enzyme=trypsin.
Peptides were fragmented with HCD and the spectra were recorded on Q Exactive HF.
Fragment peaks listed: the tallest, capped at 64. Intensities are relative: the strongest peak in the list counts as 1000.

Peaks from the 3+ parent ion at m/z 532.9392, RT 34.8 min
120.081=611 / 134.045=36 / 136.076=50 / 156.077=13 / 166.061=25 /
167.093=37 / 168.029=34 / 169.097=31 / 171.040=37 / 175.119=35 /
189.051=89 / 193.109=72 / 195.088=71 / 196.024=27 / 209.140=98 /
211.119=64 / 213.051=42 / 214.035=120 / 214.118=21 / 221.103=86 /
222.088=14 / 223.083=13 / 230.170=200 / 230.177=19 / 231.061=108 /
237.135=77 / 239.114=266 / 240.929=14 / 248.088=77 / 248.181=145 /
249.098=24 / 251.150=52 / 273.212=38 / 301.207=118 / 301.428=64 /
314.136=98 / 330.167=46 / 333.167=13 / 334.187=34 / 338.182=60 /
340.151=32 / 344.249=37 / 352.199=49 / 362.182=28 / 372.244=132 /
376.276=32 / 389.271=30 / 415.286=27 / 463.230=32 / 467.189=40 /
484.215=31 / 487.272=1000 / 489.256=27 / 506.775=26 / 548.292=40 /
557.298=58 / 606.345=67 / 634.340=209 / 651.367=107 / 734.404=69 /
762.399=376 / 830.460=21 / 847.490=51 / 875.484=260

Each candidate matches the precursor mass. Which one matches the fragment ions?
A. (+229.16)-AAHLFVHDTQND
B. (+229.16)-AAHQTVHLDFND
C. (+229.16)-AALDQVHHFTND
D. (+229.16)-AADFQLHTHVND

(+229.16)-AADFQLHTHVND, listed as D.

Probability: 0.99
Fragment ions:
b(3)+: 487.272
immonium F: 120.081
b(5)+: 762.399
int(HT): 239.114
b(6)+: 875.484
b(4)+: 634.340
tag ion: 230.170
b(2)+: 372.244
b(1)+: 301.207
y(2)-NH3+: 231.061
int(HV-CO): 209.140
int(HT-H2O): 221.103
int(HV): 237.135
y(2)+: 248.088
a(5)+: 734.404
a(4)+: 606.345
int(HT-CO): 211.119
int(THV): 338.182
b(8)++: 557.298
int(LH): 251.150
a(6)+: 847.490
int(LHT): 352.199
y(4)-NH3+: 467.189
b(8)-H2O++: 548.292
a(1)+: 273.212
a(2)+: 344.249
y(1)+: 134.045
int(LHT-H2O): 334.187
y(4)+: 484.215
int(LHTH): 489.256
b(7)++: 506.775
int(VN): 214.118